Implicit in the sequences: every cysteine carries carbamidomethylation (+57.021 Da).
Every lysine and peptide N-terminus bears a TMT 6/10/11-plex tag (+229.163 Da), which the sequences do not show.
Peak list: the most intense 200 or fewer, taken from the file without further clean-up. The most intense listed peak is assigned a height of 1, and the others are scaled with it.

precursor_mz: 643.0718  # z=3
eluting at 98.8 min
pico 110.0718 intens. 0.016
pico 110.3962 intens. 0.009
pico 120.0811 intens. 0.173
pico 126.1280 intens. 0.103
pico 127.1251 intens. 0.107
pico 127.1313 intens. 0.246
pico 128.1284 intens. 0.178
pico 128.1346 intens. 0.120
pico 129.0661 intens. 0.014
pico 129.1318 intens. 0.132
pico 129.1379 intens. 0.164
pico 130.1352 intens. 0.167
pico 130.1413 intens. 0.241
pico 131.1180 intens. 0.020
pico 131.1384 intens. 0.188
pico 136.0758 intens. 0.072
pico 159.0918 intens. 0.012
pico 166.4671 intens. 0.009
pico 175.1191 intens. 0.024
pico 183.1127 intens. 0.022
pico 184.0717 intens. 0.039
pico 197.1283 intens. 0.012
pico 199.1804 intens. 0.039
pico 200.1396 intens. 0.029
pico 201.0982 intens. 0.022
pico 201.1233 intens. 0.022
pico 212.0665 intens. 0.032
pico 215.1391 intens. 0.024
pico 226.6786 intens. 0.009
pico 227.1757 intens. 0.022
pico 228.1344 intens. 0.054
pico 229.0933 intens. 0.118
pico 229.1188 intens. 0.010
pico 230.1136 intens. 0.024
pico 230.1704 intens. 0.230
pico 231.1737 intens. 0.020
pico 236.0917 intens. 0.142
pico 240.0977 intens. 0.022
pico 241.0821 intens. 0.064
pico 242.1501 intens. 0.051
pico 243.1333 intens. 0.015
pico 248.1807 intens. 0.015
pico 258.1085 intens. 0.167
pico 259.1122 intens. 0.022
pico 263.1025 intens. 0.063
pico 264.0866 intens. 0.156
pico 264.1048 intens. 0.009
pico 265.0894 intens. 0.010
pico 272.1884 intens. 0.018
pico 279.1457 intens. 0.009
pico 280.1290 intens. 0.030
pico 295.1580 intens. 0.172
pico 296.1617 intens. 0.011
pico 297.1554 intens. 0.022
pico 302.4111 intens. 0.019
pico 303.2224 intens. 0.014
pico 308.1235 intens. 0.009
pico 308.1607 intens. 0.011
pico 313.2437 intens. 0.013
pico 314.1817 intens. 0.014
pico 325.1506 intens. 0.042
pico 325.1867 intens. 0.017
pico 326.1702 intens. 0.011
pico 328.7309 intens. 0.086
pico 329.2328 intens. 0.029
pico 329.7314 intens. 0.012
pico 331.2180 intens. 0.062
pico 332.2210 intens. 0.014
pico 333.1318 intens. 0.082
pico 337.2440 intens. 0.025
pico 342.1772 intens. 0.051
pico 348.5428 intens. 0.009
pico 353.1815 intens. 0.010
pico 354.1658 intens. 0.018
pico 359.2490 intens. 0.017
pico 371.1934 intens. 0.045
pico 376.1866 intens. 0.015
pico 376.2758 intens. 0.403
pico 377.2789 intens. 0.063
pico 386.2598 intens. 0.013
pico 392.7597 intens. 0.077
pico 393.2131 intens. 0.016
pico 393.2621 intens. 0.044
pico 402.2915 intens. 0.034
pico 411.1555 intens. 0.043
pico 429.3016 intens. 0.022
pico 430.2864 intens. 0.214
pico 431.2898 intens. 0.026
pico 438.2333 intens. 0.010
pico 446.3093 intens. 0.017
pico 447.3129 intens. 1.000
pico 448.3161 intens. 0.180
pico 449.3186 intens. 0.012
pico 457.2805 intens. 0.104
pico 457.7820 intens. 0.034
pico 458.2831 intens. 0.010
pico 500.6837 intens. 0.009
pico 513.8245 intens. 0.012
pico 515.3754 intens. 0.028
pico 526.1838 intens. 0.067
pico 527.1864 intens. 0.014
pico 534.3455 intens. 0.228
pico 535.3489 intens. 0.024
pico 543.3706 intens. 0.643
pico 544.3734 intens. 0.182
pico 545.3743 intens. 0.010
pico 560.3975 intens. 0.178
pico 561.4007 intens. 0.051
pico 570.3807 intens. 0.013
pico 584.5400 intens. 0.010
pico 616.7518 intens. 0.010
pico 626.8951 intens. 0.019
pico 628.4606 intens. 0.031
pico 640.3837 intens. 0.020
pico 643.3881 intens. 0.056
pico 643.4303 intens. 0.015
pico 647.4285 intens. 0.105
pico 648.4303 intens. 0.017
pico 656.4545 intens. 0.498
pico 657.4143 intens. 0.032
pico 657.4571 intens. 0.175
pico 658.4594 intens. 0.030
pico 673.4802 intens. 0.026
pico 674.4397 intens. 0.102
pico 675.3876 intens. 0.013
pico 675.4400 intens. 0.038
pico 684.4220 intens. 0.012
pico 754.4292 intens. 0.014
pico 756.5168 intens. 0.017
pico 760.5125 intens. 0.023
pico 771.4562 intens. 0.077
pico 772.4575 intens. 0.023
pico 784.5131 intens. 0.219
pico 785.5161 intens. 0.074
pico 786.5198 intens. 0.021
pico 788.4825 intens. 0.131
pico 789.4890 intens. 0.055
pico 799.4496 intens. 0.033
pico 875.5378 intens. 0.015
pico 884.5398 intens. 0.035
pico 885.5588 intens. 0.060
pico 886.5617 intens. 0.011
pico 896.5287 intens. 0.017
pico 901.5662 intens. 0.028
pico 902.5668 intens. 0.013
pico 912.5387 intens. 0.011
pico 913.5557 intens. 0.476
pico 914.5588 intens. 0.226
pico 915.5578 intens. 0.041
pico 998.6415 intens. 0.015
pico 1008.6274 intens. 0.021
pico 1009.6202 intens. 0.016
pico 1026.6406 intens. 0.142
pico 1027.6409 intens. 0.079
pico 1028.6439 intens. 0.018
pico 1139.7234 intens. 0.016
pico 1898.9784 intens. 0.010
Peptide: TVLIQELINNIAK
Est. probability: 0.99
Theoretical neutral mass: 1926.1919 Da; Error: +0.8 ppm; Cleavages seen: 12 of 12; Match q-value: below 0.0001; Source protein: ATP synthase subunit beta (atpD, Q31KS4)
Peak labels:
mz,ion
376.2758,y1
447.3129,y2
560.3975,y3
674.4397,y4
788.4825,y5
901.5662,y6
331.2180,b1
430.2864,b2
543.3706,b3
656.4545,b4
784.5131,b5
913.5557,b6
1026.6406,b7
1139.7234,b8
359.2490,y1-NH3
429.3016,y2-H2O
272.1884,y3-NH3^2
657.4143,y4-NH3
771.4562,y5-NH3
884.5398,y6-NH3
896.5287,b6-NH3
1008.6274,b7-H2O
303.2224,a1
402.2915,a2
515.3754,a3
628.4606,a4
756.5168,a5
885.5588,a6
998.6415,a7
199.1804,int(LI-CO)
200.1396,int(IN-CO)
201.0982,int(NN-CO)
215.1391,int(EL-CO)
227.1757,int(LI)
228.1344,int(IN)
229.0933,int(NN)
230.1136,int(QE-CO)
240.0977,int(QE-H2O)
242.1501,int(IQ)
243.1333,int(EL)
258.1085,int(QE)
342.1772,int(INN)
353.1815,int(IQE-H2O)
371.1934,int(IQE)
230.1704,tag ion
126.1280,reporter ion
127.1251,reporter ion
127.1313,reporter ion
128.1284,reporter ion
128.1346,reporter ion
129.1318,reporter ion
129.1379,reporter ion
130.1352,reporter ion
130.1413,reporter ion
131.1384,reporter ion
231.1737,tag ion 13C
259.1122,int(QE) 13C
332.2210,b1 13C
377.2789,y1 13C
431.2898,b2 13C
448.3161,y2 13C
449.3186,y2 13C2
544.3734,b3 13C
545.3743,b3 13C2
561.4007,y3 13C
657.4571,b4 13C
658.4594,b4 13C2
675.4400,y4 13C
772.4575,y5-NH3 13C
785.5161,b5 13C
786.5198,b5 13C2
789.4890,y5 13C
886.5617,a6 13C
902.5668,y6 13C
914.5588,b6 13C
915.5578,b6 13C2
1027.6409,b7 13C
1028.6439,b7 13C2

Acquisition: Organism of origin: Synechococcus elongatus PCC 7942 = FACHB-805. Sample conditions: strain: PCC 7942. The proteins were cleaved with trypsin. Which instrument? Q Exactive HF.